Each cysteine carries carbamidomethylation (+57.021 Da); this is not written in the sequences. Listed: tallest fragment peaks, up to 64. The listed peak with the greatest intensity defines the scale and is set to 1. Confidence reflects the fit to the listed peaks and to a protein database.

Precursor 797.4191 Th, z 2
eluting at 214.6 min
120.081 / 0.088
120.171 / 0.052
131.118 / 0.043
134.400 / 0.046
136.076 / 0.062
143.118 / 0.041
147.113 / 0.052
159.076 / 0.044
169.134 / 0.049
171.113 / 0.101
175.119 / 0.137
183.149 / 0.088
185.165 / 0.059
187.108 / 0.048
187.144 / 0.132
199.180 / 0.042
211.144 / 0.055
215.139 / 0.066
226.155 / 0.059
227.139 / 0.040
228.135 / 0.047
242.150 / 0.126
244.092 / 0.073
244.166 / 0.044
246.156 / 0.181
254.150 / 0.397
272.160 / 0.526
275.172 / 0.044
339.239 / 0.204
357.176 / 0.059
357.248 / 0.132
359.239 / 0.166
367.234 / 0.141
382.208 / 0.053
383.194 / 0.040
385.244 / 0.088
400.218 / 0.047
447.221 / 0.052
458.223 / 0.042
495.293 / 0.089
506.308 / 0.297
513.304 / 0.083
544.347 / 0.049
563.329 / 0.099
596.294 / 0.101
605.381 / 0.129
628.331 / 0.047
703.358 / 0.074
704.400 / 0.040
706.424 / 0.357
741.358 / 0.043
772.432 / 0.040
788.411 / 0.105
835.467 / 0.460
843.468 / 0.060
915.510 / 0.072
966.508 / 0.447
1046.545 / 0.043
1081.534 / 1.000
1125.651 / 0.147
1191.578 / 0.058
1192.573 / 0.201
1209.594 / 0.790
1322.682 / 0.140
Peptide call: LGTLQDMETVFLAR, confident
PTMs: none | Chemical formula: C70H116N18O22S | Calculated monoisotopic mass: 1592.8232 Da | Precursor mass error: +0.3 ppm | Share of listed intensity explained: 81% | Backbone bonds with an ion: 12 of 13 | Neutral mass: 1592.824 Da | Order not shown by the fragments: L1-G2
Labelled peaks: 120.081 is imm. F | 143.118 is a2 | 159.076 is int(GT) | 171.113 is b2 | 175.119 is y1 | 187.144 is int(TL-CO) | 215.139 is int(TL) | 242.150 is int(LQ) | 244.092 is int(QD) | 244.166 is a3 | 246.156 is y2 | 254.150 is b3-H2O | 272.160 is b3 | 357.176 is int(LQD) | 357.248 is a4 | 359.239 is y3 | 367.234 is b4-H2O | 385.244 is b4 | 400.218 is int(GTLQ) | 458.223 is int(TLQD) | 495.293 is b5-H2O | 506.308 is y4 | 513.304 is b5 | 596.294 is y10-H2O^2+ | 605.381 is y5 | 628.331 is b6 | 703.358 is y12-H2O^2+ | 706.424 is y6 | 741.358 is b7-H2O | 788.411 is parent-H2O^2+ | 835.467 is y7 | 966.508 is y8 | 1081.534 is y9 | 1191.578 is y10-H2O | 1192.573 is y10-NH3 | 1209.594 is y10 | 1322.682 is y11

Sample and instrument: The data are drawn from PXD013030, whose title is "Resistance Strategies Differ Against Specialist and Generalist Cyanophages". Experimental condition: organism: Synechococcus; treatment: cyanophage infection. For digestion, trypsin was used. Acquisition: HCD on Q Exactive.